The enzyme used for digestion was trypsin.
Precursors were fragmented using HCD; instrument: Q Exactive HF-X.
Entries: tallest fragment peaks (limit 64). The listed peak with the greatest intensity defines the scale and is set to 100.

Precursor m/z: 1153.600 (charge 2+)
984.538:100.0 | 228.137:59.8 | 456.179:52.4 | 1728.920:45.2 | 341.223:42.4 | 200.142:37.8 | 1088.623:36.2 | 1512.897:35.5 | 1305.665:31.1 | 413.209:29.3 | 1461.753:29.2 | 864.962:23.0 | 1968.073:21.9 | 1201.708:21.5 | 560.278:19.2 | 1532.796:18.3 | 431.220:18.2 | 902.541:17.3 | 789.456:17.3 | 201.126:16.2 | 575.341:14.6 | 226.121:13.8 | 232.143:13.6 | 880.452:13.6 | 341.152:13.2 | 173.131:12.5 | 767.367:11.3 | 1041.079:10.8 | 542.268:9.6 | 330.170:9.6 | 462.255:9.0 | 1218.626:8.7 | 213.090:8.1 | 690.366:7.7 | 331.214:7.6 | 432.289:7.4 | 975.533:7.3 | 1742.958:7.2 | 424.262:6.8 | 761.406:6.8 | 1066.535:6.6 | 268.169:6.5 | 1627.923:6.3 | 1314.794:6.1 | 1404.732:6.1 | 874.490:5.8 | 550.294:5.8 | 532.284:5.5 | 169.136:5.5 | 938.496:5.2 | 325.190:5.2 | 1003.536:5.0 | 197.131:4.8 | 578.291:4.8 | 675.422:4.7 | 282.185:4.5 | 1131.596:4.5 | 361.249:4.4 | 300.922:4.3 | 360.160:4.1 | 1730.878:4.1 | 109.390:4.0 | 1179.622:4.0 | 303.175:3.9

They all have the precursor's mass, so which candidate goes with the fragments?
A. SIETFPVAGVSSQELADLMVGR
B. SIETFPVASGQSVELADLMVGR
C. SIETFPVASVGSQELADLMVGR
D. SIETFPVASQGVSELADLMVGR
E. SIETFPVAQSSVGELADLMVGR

A
Looking at matched b and y ions, we get 21 for A, 17 for B, 19 for C, 17 for D and 17 for E.

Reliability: 99%
Peak annotations: 228.14 VAG internal, 1728.92 y17, 1305.67 y12, 413.21 b4-H2O, 1461.75 y14, 864.96 y17^2, 560.28 b5-H2O, 1532.80 y15, 431.22 b4, 201.13 b2, 575.34 y5, 232.14 y2, 173.13 a2, 330.17 b3, 462.26 y4, 1218.63 y11, 690.37 y6, 331.21 y3, 424.26 PVAGV internal, 761.41 y7, 268.17 PVA internal, 1404.73 y13, 874.49 y8, 550.29 a5, 938.50 y18^2, 325.19 PVAG internal, 1003.54 y9, 578.29 b5, 1131.60 y10, 360.16 DLM internal